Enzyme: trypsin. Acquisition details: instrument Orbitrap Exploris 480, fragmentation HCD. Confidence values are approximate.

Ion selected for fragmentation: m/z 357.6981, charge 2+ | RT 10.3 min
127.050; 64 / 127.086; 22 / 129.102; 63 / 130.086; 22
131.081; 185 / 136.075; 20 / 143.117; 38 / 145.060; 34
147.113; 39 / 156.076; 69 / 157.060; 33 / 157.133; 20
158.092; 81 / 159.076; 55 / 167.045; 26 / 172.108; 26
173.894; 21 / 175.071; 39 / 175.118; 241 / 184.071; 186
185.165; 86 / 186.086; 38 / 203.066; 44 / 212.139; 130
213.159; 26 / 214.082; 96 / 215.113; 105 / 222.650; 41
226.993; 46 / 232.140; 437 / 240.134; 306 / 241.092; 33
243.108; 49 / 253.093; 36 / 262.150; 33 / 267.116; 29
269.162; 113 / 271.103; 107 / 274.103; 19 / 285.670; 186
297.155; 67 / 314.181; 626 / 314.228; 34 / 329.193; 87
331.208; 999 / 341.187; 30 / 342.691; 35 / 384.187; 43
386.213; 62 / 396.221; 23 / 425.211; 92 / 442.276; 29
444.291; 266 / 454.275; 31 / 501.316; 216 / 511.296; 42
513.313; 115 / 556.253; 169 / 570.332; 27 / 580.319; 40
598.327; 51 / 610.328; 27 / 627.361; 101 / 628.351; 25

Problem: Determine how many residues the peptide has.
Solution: 8 residues in total.

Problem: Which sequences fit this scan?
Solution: SGS[-18.0106]GLVGR
Confidence in the match: probable, 90%

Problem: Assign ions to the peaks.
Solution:
175.118  y1
232.140  y2
331.208  y3
444.291  y4
222.650  y4^2
501.316  y5
570.332  y6
285.670  y6^2
627.361  y7
314.181  y7^2
145.060  b2
214.082  b3
271.103  b4
384.187  b5
158.092  y1-NH3
215.113  y2-NH3
610.328  y7-NH3
127.050  b2-H2O
253.093  b4-H2O
186.086  a3
243.108  a4
184.071  internal GS[-18.0106]G
185.165  internal LV-CO
213.159  internal LV
240.134  internal S[-18.0106]GL
297.155  internal GS[-18.0106]GL

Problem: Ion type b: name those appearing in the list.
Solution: b2, b3, b4 and b5.

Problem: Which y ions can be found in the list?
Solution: y1, y2, y3, y4, y5, y6 and y7.